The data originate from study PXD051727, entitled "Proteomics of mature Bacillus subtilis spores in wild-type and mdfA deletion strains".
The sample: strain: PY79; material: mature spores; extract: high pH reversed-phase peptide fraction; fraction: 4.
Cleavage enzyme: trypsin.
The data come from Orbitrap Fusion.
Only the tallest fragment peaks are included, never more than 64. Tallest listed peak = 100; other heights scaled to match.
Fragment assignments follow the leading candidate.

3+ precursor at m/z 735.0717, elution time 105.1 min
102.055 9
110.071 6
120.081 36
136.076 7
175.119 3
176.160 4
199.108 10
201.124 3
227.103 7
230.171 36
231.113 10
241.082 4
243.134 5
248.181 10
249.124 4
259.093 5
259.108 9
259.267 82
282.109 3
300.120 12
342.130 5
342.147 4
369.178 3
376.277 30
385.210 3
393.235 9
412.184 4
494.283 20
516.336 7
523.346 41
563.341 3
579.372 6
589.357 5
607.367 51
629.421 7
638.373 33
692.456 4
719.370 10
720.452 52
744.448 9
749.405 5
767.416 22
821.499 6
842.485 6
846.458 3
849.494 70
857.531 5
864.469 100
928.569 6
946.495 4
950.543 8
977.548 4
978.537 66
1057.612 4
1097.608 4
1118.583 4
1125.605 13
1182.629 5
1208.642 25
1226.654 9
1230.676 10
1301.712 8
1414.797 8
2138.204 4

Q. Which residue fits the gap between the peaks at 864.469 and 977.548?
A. The difference is 113.079, which corresponds to leucine or isoleucine (L/I), residue mass 113.084.

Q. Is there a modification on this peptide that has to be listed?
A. Modified: yes (a TMT 6/10/11-plex tag on the N-terminus and a TMT 6/10/11-plex tag on K14).

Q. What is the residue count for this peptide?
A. Its length is 14 residues.

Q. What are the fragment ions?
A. y1 376.277, y2 523.346, y3 638.373, y4 767.416, y5 864.469, y6 977.548, b1 393.235, b2 494.283, b3 607.367, b4 720.452, b5 849.494, b6 978.537, b7 1125.605, b8 1226.654, y4-H2O 749.405, y5-H2O 846.458, b3-H2O 589.357, b8-H2O 1208.642, a3 579.372, a4 692.456, a5 821.499, a6 950.543, a7 1097.608, internal PE-CO 199.108, internal PE 227.103, internal FT-H2O 231.113, internal EE-H2O 241.082, internal IE 243.134, internal FT 249.124, internal EE 259.093, internal PED 342.130, imm(E) 102.055, imm(F) 120.081, imm(Y) 136.076, tag ion 230.171

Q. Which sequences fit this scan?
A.
1. (+229.16)-YTIIEEFTLPEDFK(+229.16): 99%

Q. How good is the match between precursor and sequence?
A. From the calculated m/z, 735.0695, an error of +3.0 ppm follows.

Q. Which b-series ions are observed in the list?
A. b1, b2, b3, b4, b5, b6, b7 and b8.

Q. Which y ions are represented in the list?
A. y1, y2, y3, y4, y5 and y6.

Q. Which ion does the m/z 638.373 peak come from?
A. The ion y3 gives the peak at m/z 638.373; it corresponds to the last 3 residues (DFK), charge 1+.